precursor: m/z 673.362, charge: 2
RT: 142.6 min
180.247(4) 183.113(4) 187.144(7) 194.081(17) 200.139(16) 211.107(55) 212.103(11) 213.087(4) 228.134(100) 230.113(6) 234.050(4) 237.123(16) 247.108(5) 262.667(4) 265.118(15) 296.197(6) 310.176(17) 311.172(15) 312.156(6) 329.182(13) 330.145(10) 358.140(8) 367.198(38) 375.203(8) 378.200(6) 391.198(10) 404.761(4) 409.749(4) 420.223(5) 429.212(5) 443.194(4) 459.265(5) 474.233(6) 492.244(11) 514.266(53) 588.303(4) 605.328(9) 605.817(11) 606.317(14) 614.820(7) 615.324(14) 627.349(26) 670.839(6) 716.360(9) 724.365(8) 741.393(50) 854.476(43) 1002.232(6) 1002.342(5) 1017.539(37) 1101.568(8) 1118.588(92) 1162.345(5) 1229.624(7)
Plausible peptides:
- VQTYLNLFGYK, probability 99%
Mods: none; Explained intensity: 81%; Cleavages seen: 8 of 10; Order not fixed by the main ion series: V1-Q2, Y10-K11
Assignments:
| m/z | ion |
|---|---|
| 228.13 | b2 |
| 1118.59 | y9 |
| 211.11 | b2-NH3 |
| 514.27 | y4 |
| 741.39 | y6 |
| 854.48 | y7 |
| 367.20 | y3 |
| 1017.54 | y8 |
| 627.35 | y5 |
| 310.18 | y2 |
| 237.12 | internal TY-CO |
| 200.14 | a2 |
| 311.17 | b3-H2O |
| 265.12 | internal TY |
| 329.18 | b3 |
| 212.10 | internal QT-H2O |
| 492.24 | b4 |
| 391.20 | internal YLN |
| 605.33 | b5 |
| 724.37 | y6-NH3 |
| 375.20 | internal NLF |
| 1101.57 | y9-NH3 |
| 1229.62 | y10-NH3 |
| 614.82 | y10-H2O++ |
| 474.23 | b4-H2O |
| 230.11 | internal QT |
| 378.20 | internal TYL |
| 312.16 | b3-NH3 |
| 247.11 | internal TY-H2O |
| 588.30 | b5-NH3 |

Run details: The sample was taken from Chlorobaculum tepidum TLS. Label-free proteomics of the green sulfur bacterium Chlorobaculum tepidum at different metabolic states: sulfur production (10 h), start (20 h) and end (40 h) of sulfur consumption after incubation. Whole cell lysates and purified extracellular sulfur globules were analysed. The sample: material: whole cell lysate; time: 40 hours post incubation. Peptides were produced with trypsin as the protease. Acquired with HCD fragmentation.